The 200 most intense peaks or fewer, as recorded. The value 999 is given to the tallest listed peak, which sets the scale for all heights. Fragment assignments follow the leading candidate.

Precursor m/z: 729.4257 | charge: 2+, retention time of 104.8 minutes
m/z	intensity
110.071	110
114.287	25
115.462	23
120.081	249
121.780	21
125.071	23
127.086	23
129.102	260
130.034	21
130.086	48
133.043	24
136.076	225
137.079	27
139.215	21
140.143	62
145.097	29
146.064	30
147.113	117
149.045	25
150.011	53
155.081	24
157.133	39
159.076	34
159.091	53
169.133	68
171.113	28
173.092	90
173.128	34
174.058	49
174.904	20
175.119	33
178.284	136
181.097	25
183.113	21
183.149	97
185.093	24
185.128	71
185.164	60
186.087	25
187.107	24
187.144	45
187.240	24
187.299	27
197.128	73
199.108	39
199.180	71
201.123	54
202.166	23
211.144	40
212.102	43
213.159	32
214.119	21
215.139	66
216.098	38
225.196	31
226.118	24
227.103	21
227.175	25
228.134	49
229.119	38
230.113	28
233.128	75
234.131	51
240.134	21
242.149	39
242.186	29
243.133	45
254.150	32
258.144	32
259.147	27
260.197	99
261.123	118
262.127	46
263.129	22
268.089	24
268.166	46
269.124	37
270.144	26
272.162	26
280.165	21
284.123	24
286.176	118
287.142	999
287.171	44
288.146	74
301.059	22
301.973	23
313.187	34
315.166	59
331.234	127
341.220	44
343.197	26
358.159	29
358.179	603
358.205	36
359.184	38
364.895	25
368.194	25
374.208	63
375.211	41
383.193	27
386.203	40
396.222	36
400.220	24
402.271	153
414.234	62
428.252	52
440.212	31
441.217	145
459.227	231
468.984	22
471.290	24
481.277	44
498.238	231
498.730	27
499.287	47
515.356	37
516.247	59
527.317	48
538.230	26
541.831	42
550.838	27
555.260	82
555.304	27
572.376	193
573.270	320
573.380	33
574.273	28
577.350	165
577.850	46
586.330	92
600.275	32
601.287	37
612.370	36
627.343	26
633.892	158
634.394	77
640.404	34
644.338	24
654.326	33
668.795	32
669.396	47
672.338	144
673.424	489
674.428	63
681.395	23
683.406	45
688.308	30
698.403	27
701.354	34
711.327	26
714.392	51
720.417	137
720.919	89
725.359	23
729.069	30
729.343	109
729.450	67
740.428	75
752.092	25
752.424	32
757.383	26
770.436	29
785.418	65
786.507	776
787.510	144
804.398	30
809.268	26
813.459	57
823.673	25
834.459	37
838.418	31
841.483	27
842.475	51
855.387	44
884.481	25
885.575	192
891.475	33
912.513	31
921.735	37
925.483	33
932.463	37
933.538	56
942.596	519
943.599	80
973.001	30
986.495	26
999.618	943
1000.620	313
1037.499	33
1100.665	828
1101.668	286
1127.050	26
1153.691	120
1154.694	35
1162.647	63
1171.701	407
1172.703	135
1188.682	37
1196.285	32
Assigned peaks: 147.113: y1 +K, 260.197: y2 +L, 331.234: y3 +A, 402.271: y4 +A, 515.356: y5 +L, 572.376: y6 +G, 673.424: y7 +T, 786.507: y8 +I, 885.575: y9 +V, 942.596: y10 +G, 999.618: y11 +G, 1100.665: y12 +T, 550.838: y12++, 1171.701: y13 +A, 174.058: b1 +[+42.0106]-M, 287.142: b2 +I, 358.179: b3 +A, 459.227: b4 +T, 516.247: b5 +G, 573.270: b6 +G, 672.338: b7 +V, 785.418: b8 +I, 129.102: y1-H2O, 130.086: y1-NH3, 242.186: y2-H2O, 541.831: y12-H2O++, 1153.691: y13-H2O, 577.350: y13-H2O++, 633.892: y14-H2O++, 441.217: b4-H2O, 498.238: b5-H2O, 555.260: b6-H2O, 654.326: b7-H2O, 925.483: b10-H2O, 146.064: a1, 720.417: precursor-H2O++, 145.097: internal-AT-CO, 155.081: internal-AT-H2O, 157.133: internal-IA-CO, 159.076: internal-TG, 171.113: internal-GL, 173.092: internal-AT, 185.128: internal-IA, 185.164: internal-VI-CO, 187.144: internal-IT-CO, 197.128: internal-IT-H2O, 212.102: internal-ATG-H2O, 213.159: internal-VI, 214.119: internal-GGV, 215.139: internal-IT, 216.098: internal-TGG, 230.113: internal-ATG, 242.149: internal-GLA, 254.150: internal-ITG-H2O, 268.166: internal-IAT-H2O, 272.162: internal-ITG, 286.176: internal-IAT, 313.187: internal-GLAA, 315.166: internal-TGGV, 343.197: internal-IATG, 288.146: b2 M+1, 359.184: b3 M+1, 573.380: y6 M+1, 574.273: b6 M+1, 577.850: y13-H2O++ M+1, 634.394: y14-H2O++ M+1, 674.428: y7 M+1, 720.919: precursor-H2O++ M+1, 787.510: y8 M+1, 943.599: y10 M+1, 1000.620: y11 M+1, 1101.668: y12 M+1, 1154.694: y13-H2O M+1, 1172.703: y13 M+1
Proposed sequence: [+42.0106]-MIATGGVITGLAALK - high, 99%
Chemical formula: C65H116N16O19S; Bond coverage: 14 of 14; Protein match: Transmembrane protein 200A (TMEM200A, Q86VY9); Protein positions: 1-15; Neutral mass: 1456.837 Da; Stretches of unproven order: none

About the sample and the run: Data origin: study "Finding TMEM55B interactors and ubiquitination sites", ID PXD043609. Organism of origin: Homo sapiens. Conditions of this sample: strain: U2OS; material: cells; genotype: overexpression of TMEM55B-GFP; extract: GFP immunoprecipitation, gel bands. The peptides come from proteins digested with trypsin. The peptide ions were fragmented by HCD; the mass spectrometer was Orbitrap Fusion Lumos.